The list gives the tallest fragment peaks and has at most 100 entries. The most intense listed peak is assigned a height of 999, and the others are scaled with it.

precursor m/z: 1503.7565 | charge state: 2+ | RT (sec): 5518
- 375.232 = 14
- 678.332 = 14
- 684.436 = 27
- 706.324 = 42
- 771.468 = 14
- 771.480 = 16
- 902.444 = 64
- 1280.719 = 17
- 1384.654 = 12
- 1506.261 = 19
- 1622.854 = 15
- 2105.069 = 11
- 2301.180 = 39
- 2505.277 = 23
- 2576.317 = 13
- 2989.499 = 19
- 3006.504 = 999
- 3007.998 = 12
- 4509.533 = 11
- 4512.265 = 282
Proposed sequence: EVMAAGFPVPEGAGAPNMPSPDISPLVTVR, 90%
Formula: C133H212N34O41S2; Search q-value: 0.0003; Measured neutral mass: 3005.498 Da; Order taken from the database: E1-A4, G6-F7, P8-V9, P10-A15, P16-M18, P19-I23, P25-V27, T28-R30
Marked peaks: 3006.504 -> p+; 902.444 -> b9+; 706.324 -> b7+; 2301.180 -> y23+; 684.436 -> y6+; 2505.277 -> y25+; 1280.719 -> y12+; 1622.854 -> y15+; 771.468 -> y7+; 678.332 -> a7+; 375.232 -> y3+; 2576.317 -> y26+; 1384.654 -> b15+; 2105.069 -> y21+

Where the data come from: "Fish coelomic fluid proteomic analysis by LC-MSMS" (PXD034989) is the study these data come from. Cleavage enzyme: trypsin. The measurements were made on timsTOF Pro.